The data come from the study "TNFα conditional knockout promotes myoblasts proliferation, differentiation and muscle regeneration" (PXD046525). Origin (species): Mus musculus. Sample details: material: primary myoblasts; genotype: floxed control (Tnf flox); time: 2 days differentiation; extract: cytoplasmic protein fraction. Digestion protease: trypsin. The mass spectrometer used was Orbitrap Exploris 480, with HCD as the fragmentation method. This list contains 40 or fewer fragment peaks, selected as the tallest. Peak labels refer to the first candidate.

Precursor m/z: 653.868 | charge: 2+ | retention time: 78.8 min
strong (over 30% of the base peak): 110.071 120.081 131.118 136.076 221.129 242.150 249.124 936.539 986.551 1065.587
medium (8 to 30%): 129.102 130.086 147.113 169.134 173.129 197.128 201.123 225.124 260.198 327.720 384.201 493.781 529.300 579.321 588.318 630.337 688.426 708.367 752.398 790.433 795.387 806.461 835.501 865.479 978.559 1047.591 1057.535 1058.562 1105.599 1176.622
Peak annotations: 147.11 y1 +K | 260.20 y2 +L | 688.43 y6 | 835.50 y7 +F | 936.54 y8 +T | 1065.59 y9 +E | 242.15 b2 +LQ | 129.10 y1-H2O | 130.09 y1-NH3 | 1176.62 y10-NH3 | 588.32 y10-H2O(2+) | 225.12 b2-NH3 | 173.13 internal-SL-CO | 201.12 internal-SL | 221.13 internal-TF-CO | 249.12 internal-TF | 120.08 immonium F
Peptide matches: {"LQETFSLDLLK": 0.99}
Mods: none; Theoretical neutral mass: 1305.7180 Da; Explained intensity: 55%; Backbone bonds with an ion: 6 of 10; Species: Mus musculus; Residues the ladder does not order: L1-Q2, S6-L9